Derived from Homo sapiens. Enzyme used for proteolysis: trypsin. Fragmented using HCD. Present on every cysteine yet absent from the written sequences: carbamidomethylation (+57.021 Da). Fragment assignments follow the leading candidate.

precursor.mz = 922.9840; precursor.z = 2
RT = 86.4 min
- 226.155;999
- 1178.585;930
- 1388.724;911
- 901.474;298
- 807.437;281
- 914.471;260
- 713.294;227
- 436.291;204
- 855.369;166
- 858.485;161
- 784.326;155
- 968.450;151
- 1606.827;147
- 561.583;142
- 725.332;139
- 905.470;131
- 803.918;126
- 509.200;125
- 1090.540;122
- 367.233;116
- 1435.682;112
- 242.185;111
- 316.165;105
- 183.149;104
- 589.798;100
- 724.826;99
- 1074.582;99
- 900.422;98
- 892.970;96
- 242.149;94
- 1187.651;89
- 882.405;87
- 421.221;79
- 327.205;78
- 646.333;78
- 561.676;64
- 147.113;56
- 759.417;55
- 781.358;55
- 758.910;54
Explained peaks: 147.11 y1 | 226.16 int PK | 327.21 int TPK | 436.29 int PKPI | 509.20 y4 | 589.80 y11(2+) | 646.33 y12(2+) | 713.29 y6 | 758.91 y14(2+) | 759.42 y14(2+) isotope | 784.33 y7 | 807.44 y15(2+) | 855.37 y8 | 914.47 p-NH3(2+) | 968.45 y9 | 1178.59 y11 | 1388.72 y13
Proposed sequence: [+43.0058]-STPKPIPILAAGFCSDK [99%]
Chemical formula: C82H133N21O25S | Error: +1.7 ppm | Bonds covered: 11 of 16 | Precursor neutral mass: 1843.953 Da